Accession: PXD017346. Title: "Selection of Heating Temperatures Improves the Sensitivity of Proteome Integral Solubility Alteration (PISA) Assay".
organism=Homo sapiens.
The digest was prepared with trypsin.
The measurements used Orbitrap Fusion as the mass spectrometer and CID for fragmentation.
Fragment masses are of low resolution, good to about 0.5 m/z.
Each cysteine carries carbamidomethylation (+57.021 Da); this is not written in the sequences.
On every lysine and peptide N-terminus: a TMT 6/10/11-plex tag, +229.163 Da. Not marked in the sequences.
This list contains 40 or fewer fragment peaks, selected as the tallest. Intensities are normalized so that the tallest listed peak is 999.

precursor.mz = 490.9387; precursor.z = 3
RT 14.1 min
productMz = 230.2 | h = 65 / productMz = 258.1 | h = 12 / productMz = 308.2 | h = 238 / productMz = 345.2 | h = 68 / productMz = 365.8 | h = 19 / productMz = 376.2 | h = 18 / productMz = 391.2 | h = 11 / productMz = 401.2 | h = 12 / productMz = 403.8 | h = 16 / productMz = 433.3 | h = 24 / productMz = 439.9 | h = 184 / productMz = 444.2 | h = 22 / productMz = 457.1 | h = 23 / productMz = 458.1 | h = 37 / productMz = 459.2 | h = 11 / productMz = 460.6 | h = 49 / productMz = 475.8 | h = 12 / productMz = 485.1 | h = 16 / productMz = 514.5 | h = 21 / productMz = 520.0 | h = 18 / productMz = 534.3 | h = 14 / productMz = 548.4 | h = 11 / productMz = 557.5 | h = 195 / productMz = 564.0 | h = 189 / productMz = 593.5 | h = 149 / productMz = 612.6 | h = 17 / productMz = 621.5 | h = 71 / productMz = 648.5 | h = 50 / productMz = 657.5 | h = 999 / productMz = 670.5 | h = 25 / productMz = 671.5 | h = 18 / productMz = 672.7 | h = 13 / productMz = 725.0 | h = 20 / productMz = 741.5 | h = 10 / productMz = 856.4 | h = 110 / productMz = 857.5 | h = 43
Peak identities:
433.3 → y(2)
593.5 → y(3)
458.1 → y(6)^2
514.5 → y(7)^2
564.0 → y(8)^2
345.2 → b(1)
444.2 → b(2)
557.5 → b(3)
670.5 → b(4)
439.9 → b(6)^2
Putative peptide: DVIIADCGK and a sodium ion in place of a proton (+21.982 Da), position not fixed by the fragments
Conf.: fairly confident, 90%
Source protein: Peptidyl-prolyl cis-trans isomerase B (PPIB, P23284)
Residues: 196-204
Observed mass: 1469.794 Da